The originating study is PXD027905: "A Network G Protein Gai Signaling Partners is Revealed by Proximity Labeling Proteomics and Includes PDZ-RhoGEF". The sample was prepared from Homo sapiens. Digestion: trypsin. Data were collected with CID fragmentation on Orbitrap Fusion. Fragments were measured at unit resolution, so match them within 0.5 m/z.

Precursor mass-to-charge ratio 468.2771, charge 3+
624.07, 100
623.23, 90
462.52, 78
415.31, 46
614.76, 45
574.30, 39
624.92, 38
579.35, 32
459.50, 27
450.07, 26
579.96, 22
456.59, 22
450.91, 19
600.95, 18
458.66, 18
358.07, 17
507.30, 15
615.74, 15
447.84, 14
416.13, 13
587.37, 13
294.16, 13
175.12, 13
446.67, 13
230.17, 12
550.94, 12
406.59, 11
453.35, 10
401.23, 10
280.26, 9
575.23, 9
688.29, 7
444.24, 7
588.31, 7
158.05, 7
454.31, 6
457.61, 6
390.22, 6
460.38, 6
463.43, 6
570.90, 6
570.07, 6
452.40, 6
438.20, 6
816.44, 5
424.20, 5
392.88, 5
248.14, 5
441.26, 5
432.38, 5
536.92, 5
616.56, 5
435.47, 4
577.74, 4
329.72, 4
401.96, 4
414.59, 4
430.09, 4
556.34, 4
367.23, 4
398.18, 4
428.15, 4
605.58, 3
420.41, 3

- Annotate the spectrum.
  y1 +R at 175.12, y4 +SGA at 390.22, y6 +PS at 574.30, y7 +N at 688.29, y8 +Q at 816.44, b1 +(+229.16)-K(+229.16) at 587.37, b1++ at 294.16, b3++ +QN at 415.31, b5++ +PS at 507.30, b6++ +S at 550.94, b7++ +G at 579.35, b8++ +A at 614.76, y1-NH3 at 158.05, y5-H2O++ at 230.17, precursor-H2O+++ at 462.52, y6 M+1 at 575.23

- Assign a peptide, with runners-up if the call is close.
  (+229.16)-K(+229.16)QNPSSGAR
Assignment confidence: firm
Other contenders: n/a

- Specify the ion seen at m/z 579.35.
  The ion b7++ gives the peak at m/z 579.35; it corresponds to the first 7 residues (KQNPSSG), charge 2+.